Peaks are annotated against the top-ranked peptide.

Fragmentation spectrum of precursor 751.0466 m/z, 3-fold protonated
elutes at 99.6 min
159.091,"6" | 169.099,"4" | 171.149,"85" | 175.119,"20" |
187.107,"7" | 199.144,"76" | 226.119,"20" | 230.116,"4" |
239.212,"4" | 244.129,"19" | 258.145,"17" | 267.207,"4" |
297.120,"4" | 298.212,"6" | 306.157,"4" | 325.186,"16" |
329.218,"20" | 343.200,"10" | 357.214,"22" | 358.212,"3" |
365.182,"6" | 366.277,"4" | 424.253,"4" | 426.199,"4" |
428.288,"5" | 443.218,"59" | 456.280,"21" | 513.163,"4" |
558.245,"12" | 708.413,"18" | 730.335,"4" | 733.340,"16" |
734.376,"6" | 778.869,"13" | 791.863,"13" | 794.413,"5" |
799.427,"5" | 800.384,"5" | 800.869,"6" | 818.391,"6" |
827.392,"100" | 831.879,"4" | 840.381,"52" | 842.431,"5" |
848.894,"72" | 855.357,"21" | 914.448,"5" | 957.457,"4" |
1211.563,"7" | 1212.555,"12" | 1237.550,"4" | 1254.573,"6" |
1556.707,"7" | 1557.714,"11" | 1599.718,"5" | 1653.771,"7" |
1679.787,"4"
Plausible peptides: unassigned
Measured neutral mass: 2250.118 Da

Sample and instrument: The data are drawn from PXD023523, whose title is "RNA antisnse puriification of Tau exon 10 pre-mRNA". Species sampled: Homo sapiens. The sample: strain: SH-SY5Y; material: cells; genotype: stably expressing Tau minigene; treatment: Tau minigene pre-mRNA probe pull-down; extract: RNA antisense purification after UV crosslinking. Digested with trypsin. For these measurements the instrument was Q Exactive HF and fragmentation was done by HCD.